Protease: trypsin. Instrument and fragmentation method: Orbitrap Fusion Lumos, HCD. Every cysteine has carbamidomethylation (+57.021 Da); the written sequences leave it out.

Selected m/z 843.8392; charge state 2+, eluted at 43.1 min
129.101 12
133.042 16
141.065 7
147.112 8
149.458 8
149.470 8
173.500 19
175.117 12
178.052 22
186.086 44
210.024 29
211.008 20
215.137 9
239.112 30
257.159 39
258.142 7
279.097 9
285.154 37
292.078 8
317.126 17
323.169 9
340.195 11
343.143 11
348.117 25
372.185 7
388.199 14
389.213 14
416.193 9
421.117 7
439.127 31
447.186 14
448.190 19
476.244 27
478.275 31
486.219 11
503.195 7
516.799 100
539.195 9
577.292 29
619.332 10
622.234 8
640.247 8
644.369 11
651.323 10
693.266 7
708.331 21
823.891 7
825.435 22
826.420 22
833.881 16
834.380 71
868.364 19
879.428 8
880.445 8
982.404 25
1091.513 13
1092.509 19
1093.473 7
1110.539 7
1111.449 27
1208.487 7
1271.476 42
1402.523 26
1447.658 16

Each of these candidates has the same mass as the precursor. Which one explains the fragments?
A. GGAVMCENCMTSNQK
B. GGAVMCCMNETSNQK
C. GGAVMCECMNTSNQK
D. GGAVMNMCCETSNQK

GGAVMCENCMTSNQK (A). A count of matched b and y ions gives 13 for A, 10 for B, 11 for C and 9 for D.

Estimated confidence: near certain
Matched peaks:
  129.10 y1-H2O+
  133.04 immonium C(cam)
  147.11 y1+
  186.09 b3+
  257.16 y2-H2O+
  258.14 y2-NH3+
  285.15 b4+
  372.19 y3-NH3+
  388.20 a5+
  389.21 y3+
  416.19 b5+
  421.12 int. MCE
  476.24 y4+
  577.29 y5+
  708.33 y6+
  868.36 y7+
  982.40 y8+
  1111.45 y9+
  1271.48 y10+
  1402.52 y11+